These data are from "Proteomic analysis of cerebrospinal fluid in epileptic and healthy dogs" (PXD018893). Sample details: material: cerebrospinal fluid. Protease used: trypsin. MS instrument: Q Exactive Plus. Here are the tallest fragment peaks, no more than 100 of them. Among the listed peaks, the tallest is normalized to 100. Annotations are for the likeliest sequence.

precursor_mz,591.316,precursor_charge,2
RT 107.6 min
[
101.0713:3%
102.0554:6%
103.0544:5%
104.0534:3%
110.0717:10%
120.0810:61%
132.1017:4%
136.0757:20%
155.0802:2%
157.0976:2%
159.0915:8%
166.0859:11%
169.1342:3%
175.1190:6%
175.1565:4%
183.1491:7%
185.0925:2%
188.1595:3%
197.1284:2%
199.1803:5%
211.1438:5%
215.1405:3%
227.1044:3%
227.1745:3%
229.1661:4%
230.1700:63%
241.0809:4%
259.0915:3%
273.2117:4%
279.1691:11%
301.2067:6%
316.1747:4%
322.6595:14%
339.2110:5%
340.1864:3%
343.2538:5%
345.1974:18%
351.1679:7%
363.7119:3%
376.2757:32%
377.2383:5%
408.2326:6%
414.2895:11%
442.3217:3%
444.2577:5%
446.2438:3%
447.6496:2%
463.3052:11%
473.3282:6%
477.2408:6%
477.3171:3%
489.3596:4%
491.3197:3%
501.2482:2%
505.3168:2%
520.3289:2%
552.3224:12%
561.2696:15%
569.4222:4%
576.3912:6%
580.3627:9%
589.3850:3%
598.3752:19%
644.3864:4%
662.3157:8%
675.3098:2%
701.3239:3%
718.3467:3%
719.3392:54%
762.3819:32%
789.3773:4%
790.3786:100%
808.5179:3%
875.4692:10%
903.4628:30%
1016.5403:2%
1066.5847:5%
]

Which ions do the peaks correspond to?
166.0859 = y1+, 279.1691 = y2+, 345.1974 = b1+, 446.2438 = b2+, 561.2696 = b3+, 662.3157 = b4+, 719.3392 = b5+, 790.3786 = b6+, 903.4628 = b7+, 1016.5403 = b8+, 701.3239 = b5-H2O+, 762.3819 = a6+, 875.4692 = a7+, 199.1803 = internal LL-CO, 227.1745 = internal LL, 120.0810 = imm F, 230.1700 = tag ion

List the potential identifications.
[+229.1629]-DTDTGALLF
ID confidence: 0.99
Could also be: none found